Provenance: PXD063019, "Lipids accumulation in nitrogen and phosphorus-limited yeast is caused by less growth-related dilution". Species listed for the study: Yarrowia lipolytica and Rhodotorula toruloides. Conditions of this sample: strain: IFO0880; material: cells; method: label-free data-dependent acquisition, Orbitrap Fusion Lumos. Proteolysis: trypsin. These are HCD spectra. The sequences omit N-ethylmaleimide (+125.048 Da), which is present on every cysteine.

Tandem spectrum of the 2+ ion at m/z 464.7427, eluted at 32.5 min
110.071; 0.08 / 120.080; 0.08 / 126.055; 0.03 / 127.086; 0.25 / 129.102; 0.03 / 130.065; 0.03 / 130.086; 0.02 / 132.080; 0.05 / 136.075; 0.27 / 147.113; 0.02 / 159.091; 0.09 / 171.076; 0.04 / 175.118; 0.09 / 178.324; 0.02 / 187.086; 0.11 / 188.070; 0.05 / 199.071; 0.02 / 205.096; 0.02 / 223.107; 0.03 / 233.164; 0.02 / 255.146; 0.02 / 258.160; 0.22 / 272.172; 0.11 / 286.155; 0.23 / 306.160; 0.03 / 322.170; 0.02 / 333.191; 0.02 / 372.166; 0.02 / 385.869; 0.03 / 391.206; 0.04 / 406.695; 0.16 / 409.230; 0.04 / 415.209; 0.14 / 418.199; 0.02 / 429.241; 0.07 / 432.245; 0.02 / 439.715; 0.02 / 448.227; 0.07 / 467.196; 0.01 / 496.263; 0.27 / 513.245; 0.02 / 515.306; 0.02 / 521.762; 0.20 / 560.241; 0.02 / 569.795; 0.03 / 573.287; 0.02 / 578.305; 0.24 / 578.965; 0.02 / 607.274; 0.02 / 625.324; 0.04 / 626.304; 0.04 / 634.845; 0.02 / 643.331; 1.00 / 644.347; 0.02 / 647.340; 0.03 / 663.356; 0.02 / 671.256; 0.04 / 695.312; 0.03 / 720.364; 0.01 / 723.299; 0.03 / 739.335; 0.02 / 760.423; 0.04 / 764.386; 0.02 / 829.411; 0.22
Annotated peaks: imm H at 110.071, imm F at 120.080, imm W at 159.091, y(1) at 175.118, y(2)-NH3 at 255.146, a(2) at 258.160, y(2) at 272.172, b(2) at 286.155, y(5)++ at 322.170, int FSH at 372.166, y(6)-NH3++ at 406.695, y(3) at 409.230, y(6)++ at 415.209, y(4) at 496.263, y(5)-H2O at 625.324, y(5)-NH3 at 626.304, y(5) at 643.331, y(6) at 829.411
Best candidate: VWFSHPR (0.99)
Monoisotopic mass: 927.4715 Da; Intensity explained: 56%; Taxon: Rhodotorula toruloides; Neutral mass: 927.471 Da; Specificity: one end was not made by the enzyme